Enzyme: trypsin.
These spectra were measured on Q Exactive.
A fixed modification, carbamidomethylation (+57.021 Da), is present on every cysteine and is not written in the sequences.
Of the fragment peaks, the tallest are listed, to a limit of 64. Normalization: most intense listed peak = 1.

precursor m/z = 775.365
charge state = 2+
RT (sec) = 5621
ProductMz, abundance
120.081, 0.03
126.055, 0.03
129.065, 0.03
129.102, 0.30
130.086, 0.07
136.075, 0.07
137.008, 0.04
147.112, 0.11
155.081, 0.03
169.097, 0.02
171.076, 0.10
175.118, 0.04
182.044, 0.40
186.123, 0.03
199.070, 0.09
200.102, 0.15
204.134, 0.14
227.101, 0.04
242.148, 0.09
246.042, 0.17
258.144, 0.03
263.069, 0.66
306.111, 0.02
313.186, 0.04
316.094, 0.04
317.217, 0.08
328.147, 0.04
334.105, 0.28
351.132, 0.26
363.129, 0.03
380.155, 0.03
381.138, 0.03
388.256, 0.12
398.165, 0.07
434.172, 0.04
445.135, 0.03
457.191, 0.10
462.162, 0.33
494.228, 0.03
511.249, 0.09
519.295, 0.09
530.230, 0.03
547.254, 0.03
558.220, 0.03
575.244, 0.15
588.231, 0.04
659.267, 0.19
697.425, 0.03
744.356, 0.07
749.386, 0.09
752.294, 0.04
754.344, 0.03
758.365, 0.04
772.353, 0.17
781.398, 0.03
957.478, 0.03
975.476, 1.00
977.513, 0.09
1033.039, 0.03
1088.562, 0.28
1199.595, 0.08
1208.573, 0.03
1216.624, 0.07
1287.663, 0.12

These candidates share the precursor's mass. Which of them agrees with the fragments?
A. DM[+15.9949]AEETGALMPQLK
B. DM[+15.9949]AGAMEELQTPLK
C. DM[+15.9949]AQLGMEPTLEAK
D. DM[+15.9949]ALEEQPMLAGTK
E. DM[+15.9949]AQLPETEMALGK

E: DM[+15.9949]AQLPETEMALGK. Matched b and y fragment ions: 6 for A, 7 for B, 9 for C, 5 for D and 14 for E.

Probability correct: 0.99
Fragment ions: y(9) (975.476), b(2) (263.069), b(4) (462.162), y(1)-H2O (129.102), y(10) (1088.562), b(3) (334.105), int PETEMA (659.267), b(5) (575.244), int AQ (200.102), y(2) (204.134), y(12) (1287.663), y(4) (388.256), y(1) (147.112), int PETE (457.191), y(5) (519.295), y(7) (749.386), b(5)-CH4SO (511.249), int QL (242.148), b(2)-CH4SO (199.070), y(11)-NH3 (1199.595), y(3) (317.217), y(11) (1216.624), b(4)-CH4SO (398.165), y(1)-NH3 (130.086), a(4) (434.172), int AQL (313.186), b(3)-H2O (316.094), int PETEM (588.231), int PET (328.147), int PE (227.101), y(9)-H2O (957.478), b(5)-NH3 (558.220), b(4)-NH3 (445.135), y(2)-H2O (186.123), a(5) (547.254), a(3) (306.111)